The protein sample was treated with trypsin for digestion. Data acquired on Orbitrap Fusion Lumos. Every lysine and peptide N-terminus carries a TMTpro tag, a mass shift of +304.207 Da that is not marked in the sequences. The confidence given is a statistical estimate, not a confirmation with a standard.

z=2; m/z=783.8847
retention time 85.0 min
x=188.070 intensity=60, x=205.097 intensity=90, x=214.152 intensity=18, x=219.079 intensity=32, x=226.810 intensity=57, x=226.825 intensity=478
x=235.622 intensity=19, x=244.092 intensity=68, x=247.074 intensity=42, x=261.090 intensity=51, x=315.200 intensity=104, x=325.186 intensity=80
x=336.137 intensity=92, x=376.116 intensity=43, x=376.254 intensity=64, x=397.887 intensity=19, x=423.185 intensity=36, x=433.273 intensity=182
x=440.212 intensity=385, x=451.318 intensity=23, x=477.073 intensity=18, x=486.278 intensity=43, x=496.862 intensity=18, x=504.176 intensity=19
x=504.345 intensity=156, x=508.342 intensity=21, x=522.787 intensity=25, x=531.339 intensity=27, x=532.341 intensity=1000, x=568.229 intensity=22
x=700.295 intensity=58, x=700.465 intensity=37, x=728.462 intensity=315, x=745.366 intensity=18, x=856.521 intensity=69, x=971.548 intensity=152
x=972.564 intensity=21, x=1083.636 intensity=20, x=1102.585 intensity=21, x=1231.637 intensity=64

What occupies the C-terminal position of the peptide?
W = tryptophan.

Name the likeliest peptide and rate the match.
- AGVPVQDMEMW (prob. 99%)

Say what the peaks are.
y1 205.097; DM-CO internal 219.079; QD internal 244.092; DM internal 247.074; ME internal 261.090; PVQ internal 325.186; y2 336.137; DME internal 376.116; b1 376.254; b2 433.273; PVQD internal 440.212; QDME internal 504.176; a3 504.345; b3 532.341; PVQDME internal 700.295; a5 700.465; b5 728.462; b6 856.521; b7 971.548; b8 1102.585; b9 1231.637

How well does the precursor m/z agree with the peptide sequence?
Expected m/z 783.8844; deviation +0.4 ppm.

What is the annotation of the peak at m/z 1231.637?
Identity of m/z 1231.637: b9 - the first 9 residues (AGVPVQDME), charge 1+.